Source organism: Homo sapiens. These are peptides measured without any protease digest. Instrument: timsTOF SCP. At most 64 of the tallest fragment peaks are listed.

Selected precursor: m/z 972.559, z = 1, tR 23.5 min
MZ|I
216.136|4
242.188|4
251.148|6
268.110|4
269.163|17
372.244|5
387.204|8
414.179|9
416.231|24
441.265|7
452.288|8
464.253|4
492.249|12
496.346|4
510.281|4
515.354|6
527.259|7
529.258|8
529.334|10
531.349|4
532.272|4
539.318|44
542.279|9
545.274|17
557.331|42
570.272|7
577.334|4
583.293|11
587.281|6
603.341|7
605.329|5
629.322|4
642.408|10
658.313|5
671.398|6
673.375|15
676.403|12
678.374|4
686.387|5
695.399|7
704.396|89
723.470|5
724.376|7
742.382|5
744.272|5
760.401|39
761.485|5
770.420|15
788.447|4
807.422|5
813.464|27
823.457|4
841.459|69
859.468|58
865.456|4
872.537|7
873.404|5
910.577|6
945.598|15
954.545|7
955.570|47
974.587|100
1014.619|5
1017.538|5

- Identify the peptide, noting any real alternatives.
  VLSKEFHL
Match probability: 99%

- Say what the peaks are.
  internal SK 216.136; y2-18 251.148; y2 269.163; internal EFH 414.179; y3 416.231; internal SKEF 492.249; y4-18 527.259; a5 529.334; b5-18 539.318; internal KEFH 542.279; y4 545.274; b5 557.331; y5 673.375; a6 676.403; b6-18 686.387; b6 704.396; y6 760.401; a7 813.464; b7-18 823.457; b7 841.459; p-18 954.545

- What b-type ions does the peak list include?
  b5, b6 and b7.